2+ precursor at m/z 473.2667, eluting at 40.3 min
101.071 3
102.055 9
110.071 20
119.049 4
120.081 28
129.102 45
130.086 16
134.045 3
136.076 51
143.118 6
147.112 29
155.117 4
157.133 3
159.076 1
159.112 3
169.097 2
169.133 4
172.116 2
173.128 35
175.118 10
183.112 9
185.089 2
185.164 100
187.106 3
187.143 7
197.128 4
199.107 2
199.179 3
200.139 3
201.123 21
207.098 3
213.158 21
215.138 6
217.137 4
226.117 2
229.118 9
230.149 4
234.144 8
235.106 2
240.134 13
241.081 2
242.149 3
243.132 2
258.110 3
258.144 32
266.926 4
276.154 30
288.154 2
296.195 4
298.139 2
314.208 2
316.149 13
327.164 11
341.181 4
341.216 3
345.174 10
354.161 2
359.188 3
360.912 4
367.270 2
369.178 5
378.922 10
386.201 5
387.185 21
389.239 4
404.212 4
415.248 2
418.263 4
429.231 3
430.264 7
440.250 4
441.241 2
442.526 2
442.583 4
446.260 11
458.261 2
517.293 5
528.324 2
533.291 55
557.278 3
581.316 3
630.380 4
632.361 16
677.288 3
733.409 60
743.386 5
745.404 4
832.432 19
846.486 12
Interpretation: ISDLLQEK, probability 0.99
Chemical formula: C41H72N10O15
Precursor error: +1.0 ppm
Protein match: RNA polymerase sigma-54 factor (HMPREF9195_00976, A0AA87NQW6)
Precursor neutral mass: 944.519 Da
Stretches of unproven order: none
Marked peaks: 147.11 = y1, 276.15 = y2, 404.21 = y3, 517.29 = y4, 630.38 = y5, 745.40 = y6, 832.43 = y7, 201.12 = b2, 316.15 = b3, 429.23 = b4, 129.10 = y1-H2O, 130.09 = y1-NH3, 258.14 = y2-H2O, 386.20 = y3-H2O, 387.19 = y3-NH3, 183.11 = b2-H2O, 298.14 = b3-H2O, 173.13 = a2, 288.15 = a3, 101.07 = Imm-Q, 102.06 = Imm-E
Probably mixed in: VLTVSGIEK, charge 2, m/z 473.28; its peaks: 213.16 = b2, 314.21 = b3, 389.24 = y3, 446.26 = y4, 533.29 = y5, 632.36 = y6, 733.41 = y7, 846.49 = y8

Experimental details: Proteolysis was carried out with trypsin. Instrument | Q Exactive.